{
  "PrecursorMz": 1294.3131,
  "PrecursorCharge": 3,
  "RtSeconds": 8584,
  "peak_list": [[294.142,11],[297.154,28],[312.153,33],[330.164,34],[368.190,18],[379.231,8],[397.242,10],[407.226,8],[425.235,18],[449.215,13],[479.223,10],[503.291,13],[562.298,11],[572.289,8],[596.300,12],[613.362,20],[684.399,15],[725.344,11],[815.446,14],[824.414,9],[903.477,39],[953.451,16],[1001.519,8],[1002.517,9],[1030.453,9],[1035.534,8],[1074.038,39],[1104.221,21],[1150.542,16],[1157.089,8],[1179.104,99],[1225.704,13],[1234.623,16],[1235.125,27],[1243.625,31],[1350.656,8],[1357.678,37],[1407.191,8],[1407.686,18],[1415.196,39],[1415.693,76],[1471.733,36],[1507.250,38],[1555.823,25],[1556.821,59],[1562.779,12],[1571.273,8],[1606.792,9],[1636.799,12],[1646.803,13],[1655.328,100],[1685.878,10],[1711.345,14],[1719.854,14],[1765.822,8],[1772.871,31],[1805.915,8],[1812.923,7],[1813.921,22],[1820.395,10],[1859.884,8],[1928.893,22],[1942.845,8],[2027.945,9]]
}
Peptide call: EISIEPAQALDEVEPLPEDC[+57.0215]YTRPISLPEVTTLR (0.90)
Mods: carbamidomethylation on C20 | Elemental formula: C170H274N42O59S | Precursor error: -7.1 ppm | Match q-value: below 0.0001 | Residues the ladder does not order: E1-S3, E12-V13, P15-L16, P17-D19, C20-R23, P24-E29, V30-R34
Peaks accounted for: internal PAQ at 297.15, b3-H2O at 312.15, b3 at 330.16, internal PAQA at 368.19, b4-H2O at 425.24, b5 at 572.29, internal PAQALD at 596.30, y11²⁺ at 613.36, y15²⁺ at 903.48, b10-NH3 at 1035.53, y18²⁺ at 1074.04, b11-NH3 at 1150.54, y20²⁺ at 1179.10, y11 at 1225.70, y21-H2O²⁺ at 1234.62, y21-NH3²⁺ at 1235.13, y21²⁺ at 1243.63, y23²⁺ at 1357.68, y24²⁺ at 1415.20, y24²⁺ M+1 at 1415.69, y25²⁺ at 1471.73, y26²⁺ at 1507.25, y27-NH3²⁺ at 1562.78, y27²⁺ at 1571.27, y28²⁺ at 1606.79, b29²⁺ at 1646.80, y29²⁺ at 1655.33, y30-NH3²⁺ at 1711.35, y30²⁺ at 1719.85, b17-H2O at 1813.92

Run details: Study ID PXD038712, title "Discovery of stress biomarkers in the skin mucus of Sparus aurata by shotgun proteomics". The analysed material came from Sparus aurata. Conditions of this sample: material: skin mucus; treatment: hypoxia. Enzyme: trypsin. Spectra were acquired on Q Exactive.